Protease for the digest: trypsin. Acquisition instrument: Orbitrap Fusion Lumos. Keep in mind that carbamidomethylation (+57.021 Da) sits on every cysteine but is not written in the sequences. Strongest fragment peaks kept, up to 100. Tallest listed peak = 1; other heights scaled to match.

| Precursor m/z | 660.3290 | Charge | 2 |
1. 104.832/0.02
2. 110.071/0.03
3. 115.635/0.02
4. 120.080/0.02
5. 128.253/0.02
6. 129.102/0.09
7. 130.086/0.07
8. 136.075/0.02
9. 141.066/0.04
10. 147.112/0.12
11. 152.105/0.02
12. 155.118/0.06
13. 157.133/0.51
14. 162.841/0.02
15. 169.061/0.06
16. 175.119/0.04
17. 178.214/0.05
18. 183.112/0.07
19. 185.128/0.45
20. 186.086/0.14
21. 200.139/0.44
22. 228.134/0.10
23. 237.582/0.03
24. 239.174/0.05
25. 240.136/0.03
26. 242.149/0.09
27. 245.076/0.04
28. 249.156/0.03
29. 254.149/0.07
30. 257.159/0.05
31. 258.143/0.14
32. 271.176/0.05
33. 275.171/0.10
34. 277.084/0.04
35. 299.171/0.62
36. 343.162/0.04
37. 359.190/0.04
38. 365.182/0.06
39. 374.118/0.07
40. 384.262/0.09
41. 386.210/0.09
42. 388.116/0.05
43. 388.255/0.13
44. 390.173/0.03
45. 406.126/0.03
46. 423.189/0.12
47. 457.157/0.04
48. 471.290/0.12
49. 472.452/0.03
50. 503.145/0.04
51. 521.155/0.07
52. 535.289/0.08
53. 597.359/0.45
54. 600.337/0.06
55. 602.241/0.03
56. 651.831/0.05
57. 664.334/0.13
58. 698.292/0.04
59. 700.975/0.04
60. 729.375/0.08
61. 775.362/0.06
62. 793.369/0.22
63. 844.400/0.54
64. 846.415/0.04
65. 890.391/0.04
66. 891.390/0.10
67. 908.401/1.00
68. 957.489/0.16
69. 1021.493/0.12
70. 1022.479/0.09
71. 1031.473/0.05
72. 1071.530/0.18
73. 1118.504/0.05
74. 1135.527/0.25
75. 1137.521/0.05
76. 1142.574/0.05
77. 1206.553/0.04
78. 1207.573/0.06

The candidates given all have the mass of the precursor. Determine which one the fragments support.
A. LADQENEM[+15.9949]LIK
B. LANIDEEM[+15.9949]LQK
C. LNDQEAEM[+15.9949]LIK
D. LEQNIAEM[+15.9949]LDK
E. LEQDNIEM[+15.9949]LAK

B, peptide LANIDEEM[+15.9949]LQK. b and y ion matches: 4 for A, 12 for B, 4 for C, 2 for D and 2 for E.

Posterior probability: 0.99
Ions assigned:
* 129.102 = y1-H2O
* 130.086 = y1-NH3
* 147.112 = y1
* 157.133 = a2
* 185.128 = b2
* 186.086 = AN internal
* 200.139 = NI-CO internal
* 228.134 = NI internal
* 242.149 = LQ internal
* 245.076 = DE internal
* 257.159 = y2-H2O
* 258.143 = y2-NH3
* 271.176 = a3
* 275.171 = y2
* 277.084 = EM[+15.9949] internal
* 299.171 = b3
* 343.162 = NID internal
* 374.118 = DEE internal
* 388.116 = EEM[+15.9949]-H2O internal
* 388.255 = y3
* 406.126 = EEM[+15.9949] internal
* 471.290 = y4-CH4SO
* 521.155 = DEEM[+15.9949] internal
* 535.289 = y4
* 600.337 = y5-CH4SO
* 664.334 = y5
* 729.375 = y6-CH4SO
* 775.362 = y6-H2O
* 793.369 = y6
* 844.400 = y7-CH4SO
* 890.391 = y7-H2O
* 908.401 = y7
* 957.489 = y8-CH4SO
* 1021.493 = y8
* 1071.530 = y9-CH4SO
* 1118.504 = y9-NH3
* 1135.527 = y9
* 1206.553 = y10